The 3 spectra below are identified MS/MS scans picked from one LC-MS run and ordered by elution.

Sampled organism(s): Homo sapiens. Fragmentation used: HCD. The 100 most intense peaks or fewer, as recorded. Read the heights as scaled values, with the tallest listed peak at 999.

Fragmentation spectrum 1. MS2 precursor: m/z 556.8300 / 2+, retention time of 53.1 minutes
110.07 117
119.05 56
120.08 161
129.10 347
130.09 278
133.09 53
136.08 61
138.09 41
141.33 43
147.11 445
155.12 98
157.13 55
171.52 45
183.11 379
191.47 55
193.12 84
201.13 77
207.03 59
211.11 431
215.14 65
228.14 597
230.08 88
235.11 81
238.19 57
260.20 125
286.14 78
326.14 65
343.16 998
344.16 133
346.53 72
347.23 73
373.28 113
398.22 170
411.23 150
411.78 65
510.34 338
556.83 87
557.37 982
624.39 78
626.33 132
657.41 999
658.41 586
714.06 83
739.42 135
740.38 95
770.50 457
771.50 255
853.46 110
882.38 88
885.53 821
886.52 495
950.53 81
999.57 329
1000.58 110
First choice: LNDIFHLLK, probability 99%
Annotation: 110.07 = imm(H), 120.08 = imm(F), 129.10 = y1-H2O+, 130.09 = y1-NH3+, 147.11 = y1+, 211.11 = b2-NH3+, 228.14 = b2+, 230.08 = internal ND, 260.20 = y2+, 326.14 = b3-NH3+, 343.16 = b3+, 344.16 = b3+ iso1, 373.28 = y3+, 398.22 = internal IFH, 510.34 = y4+, 556.83 = precursor++, 657.41 = y5+, 658.41 = y5+ iso1, 740.38 = b6+, 770.50 = y6+, 771.50 = y6+ iso1, 853.46 = b7+, 885.53 = y7+, 886.52 = y7+ iso1, 999.57 = y8+, 1000.58 = y8+ iso1

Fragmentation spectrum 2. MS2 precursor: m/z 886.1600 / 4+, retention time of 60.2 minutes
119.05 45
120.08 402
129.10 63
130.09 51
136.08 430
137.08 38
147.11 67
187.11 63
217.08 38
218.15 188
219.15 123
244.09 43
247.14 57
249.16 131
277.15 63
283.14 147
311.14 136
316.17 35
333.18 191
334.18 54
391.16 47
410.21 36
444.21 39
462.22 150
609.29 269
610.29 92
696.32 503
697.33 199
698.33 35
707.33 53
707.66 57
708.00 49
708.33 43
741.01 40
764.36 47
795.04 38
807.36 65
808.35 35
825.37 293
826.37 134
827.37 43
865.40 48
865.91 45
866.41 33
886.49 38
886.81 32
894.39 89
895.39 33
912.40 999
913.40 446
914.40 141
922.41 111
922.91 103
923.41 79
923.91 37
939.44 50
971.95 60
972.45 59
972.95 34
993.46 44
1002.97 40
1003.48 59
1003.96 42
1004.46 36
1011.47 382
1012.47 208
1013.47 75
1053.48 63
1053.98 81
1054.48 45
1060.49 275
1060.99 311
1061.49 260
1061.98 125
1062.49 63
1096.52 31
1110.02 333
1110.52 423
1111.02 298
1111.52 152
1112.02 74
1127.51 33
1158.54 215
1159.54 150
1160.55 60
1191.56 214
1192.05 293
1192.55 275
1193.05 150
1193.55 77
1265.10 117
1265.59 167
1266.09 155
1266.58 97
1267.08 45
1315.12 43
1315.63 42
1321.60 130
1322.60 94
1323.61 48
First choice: (carb)-DPKITC(cam)KQEC(cam)LITTFQDVYFVSESFEDAK, probability 90%
Annotation: 120.08 = imm(F), 129.10 = y1-H2O+, 130.09 = y1-NH3+, 136.08 = imm(Y), 137.08 = imm(Y) iso1, 147.11 = y1+, 187.11 = internal VS, 217.08 = internal SE, 218.15 = y2+, 219.15 = internal FV-CO, 244.09 = internal QD, 247.14 = internal FV, 283.14 = internal YF-CO, 311.14 = internal YF, 316.17 = internal FVS-H2O, 333.18 = y3+, 334.18 = internal FVS, 391.16 = internal FQD, 410.21 = internal VYF, 444.21 = y4-H2O+, 462.22 = y4+, 609.29 = y5+, 610.29 = y5+ iso1, 696.32 = y6+, 697.33 = y6+ iso1, 698.33 = y6+ iso2, 807.36 = y7-H2O+, 808.35 = y7-H2O+ iso1, 825.37 = y7+, 826.37 = y7+ iso1, 827.37 = y7+ iso2, 894.39 = y8-H2O+, 895.39 = y8-H2O+ iso1, 912.40 = y8+, 913.40 = y8+ iso1, 914.40 = y8+ iso2, 993.46 = y9-H2O+, 1011.47 = y9+, 1012.47 = y9+ iso1, 1013.47 = y9+ iso2, 1158.54 = y10+, 1159.54 = y10+ iso1, 1160.55 = y10+ iso2, 1191.56 = y20-NH3++, 1192.05 = y20-NH3++ iso1, 1192.55 = y20-NH3++ iso2, 1193.05 = y20-NH3++ iso3, 1321.60 = y11+, 1322.60 = y11+ iso1

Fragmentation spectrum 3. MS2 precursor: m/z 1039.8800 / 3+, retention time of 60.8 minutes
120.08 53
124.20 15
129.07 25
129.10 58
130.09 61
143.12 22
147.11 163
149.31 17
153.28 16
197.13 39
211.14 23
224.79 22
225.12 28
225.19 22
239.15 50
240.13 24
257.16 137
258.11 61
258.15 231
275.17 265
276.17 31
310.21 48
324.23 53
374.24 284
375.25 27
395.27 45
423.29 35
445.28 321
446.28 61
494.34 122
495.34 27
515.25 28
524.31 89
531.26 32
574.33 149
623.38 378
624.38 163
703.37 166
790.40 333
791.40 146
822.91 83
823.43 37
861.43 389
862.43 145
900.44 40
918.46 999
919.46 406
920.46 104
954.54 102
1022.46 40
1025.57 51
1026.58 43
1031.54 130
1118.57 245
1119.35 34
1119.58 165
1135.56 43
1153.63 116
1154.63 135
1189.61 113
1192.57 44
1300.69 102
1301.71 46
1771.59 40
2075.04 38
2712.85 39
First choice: VPLLAEPSFAQFSQEIGLASLGASEEAVQK at M+1, probability 90%
Annotation: 120.08 = imm(F), 129.07 = internal GA, 129.10 = y1-H2O+, 130.09 = y1-NH3+, 147.11 = y1+, 197.13 = b2+, 211.14 = internal PL, 257.16 = y2-H2O+, 258.11 = internal QE, 258.15 = y2-NH3+, 275.17 = y2+, 276.17 = y2+ iso1, 310.21 = b3+, 324.23 = internal PLL, 374.24 = y3+, 375.25 = y3+ iso1, 395.27 = internal PLLA, 423.29 = b4+, 445.28 = y4+, 446.28 = y4+ iso1, 494.34 = b5+, 524.31 = internal PLLAE, 531.26 = internal PSFAQ, 574.33 = y5+, 623.38 = b6+, 624.38 = b6+ iso1, 703.37 = y6+, 790.40 = y7+, 791.40 = y7+ iso1, 861.43 = y8+, 862.43 = y8+ iso1, 900.44 = y9-H2O+, 918.46 = y9+, 919.46 = y9+ iso1, 920.46 = y9+ iso2, 954.54 = b9+, 1025.57 = b10+, 1026.58 = b10+ iso1, 1031.54 = y10+, 1118.57 = y11+, 1119.58 = y11+ iso1, 1153.63 = b11+, 1154.63 = b11+ iso1, 1189.61 = y12+, 1300.69 = b12+, 2075.04 = y20-NH3+